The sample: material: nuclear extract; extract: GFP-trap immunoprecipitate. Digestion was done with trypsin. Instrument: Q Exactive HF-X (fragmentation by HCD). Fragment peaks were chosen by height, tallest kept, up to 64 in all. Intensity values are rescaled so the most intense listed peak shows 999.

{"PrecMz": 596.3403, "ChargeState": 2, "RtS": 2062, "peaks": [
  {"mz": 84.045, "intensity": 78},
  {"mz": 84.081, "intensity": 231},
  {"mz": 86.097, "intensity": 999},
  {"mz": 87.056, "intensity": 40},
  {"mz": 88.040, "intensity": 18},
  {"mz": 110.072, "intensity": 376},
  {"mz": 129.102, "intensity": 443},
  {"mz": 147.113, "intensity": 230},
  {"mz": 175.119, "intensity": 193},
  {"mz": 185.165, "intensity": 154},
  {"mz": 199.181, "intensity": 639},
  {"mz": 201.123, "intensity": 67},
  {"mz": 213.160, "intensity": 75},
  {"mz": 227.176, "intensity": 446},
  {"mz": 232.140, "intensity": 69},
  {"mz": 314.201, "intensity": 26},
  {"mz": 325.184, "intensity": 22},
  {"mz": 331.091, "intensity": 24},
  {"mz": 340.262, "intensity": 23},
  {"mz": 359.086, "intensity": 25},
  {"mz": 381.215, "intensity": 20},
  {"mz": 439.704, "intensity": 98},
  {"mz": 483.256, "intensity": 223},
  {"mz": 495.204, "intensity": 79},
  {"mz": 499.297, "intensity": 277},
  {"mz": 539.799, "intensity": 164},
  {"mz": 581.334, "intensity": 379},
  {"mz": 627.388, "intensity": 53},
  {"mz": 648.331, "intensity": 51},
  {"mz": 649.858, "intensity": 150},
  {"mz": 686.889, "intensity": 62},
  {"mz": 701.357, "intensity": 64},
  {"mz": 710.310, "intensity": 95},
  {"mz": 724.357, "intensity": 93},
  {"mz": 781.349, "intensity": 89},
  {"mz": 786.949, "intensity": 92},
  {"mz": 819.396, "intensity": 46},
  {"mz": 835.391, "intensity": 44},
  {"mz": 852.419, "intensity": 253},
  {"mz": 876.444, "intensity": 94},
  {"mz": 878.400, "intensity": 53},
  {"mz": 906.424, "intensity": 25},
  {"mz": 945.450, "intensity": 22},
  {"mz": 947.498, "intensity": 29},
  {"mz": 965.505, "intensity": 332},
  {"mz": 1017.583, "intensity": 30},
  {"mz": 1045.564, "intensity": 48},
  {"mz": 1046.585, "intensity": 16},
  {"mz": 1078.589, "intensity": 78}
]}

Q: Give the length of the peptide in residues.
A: Length: 9 residues.

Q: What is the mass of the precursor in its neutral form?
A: 1190.666 Da, the result of (m/z minus 1.00728) times 2.

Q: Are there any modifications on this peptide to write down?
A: No, none to report.

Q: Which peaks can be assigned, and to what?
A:
84.045	Imm-E-H2O
84.081	Imm-K-NH3
86.097	Imm-L/I
129.102	y1-H2O
147.113	y1
199.181	a2
227.176	b2
340.262	b3
483.256	y7^2+
539.799	y8^2+
724.357	y5
835.391	y6-NH3
852.419	y6
947.498	y7-H2O
965.505	y7
1045.564	b8
1078.589	y8

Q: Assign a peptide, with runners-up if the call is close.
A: {"ILIQERYEK": 0.99}

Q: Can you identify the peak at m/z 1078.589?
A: The ion at m/z 1078.589 is y8, corresponding to the last 8 residues (LIQERYEK), charge 1+.

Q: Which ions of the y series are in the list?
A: y1, y5, y6, y7 and y8.

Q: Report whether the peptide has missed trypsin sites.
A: The missed-cleavage count is 1, with no cut after R6.